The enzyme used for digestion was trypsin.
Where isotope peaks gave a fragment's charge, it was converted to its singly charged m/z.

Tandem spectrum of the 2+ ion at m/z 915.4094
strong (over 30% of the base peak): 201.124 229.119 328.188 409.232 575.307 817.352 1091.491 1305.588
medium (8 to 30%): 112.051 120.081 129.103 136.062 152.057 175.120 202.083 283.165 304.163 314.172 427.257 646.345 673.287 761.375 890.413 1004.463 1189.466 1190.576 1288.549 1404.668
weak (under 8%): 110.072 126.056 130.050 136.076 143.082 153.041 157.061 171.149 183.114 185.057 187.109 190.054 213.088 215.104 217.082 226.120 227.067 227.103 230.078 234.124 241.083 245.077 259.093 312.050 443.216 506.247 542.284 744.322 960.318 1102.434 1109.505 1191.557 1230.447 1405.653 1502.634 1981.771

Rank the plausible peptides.
#1 DLVVDVSNEDAPS[+79.9663]PHR (0.99)

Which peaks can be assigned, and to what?
y1+ +R 175.12; y3+ +PH 409.23; y5+ +PS[+79.9663] 673.29; y6+ +A 744.32; y9+ +NED 1102.43; y10+ +S 1189.47; y13+ +VDV 1502.63; b2+ +DL 229.12; b3+ +V 328.19; b4+ +V 427.26; b5+ +D 542.28; y5-H3PO4+ 575.31; y6-H3PO4+ 646.35; y7-H3PO4+ 761.38; y8-H3PO4+ 890.41; y9-H3PO4+ 1004.46; y10-H3PO4+ 1091.49; y12-H3PO4+ 1305.59; y13-H3PO4+ 1404.67; a2+ 201.12; int(VS) 187.11; int(SN) 202.08; int(VD) 215.10; int(ED-CO) 217.08; int(ED-H2O) 227.07; int(ED) 245.08; int(VVD) 314.17; immonium H 110.07; y13-H3PO4+ iso1 1405.65

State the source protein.
Groucho/TLE N-terminal Q-rich domain-containing protein (A0A913Y7V6), residues 248 to 263.

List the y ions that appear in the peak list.
y1, y3, y5, y6, y9, y10 and y13.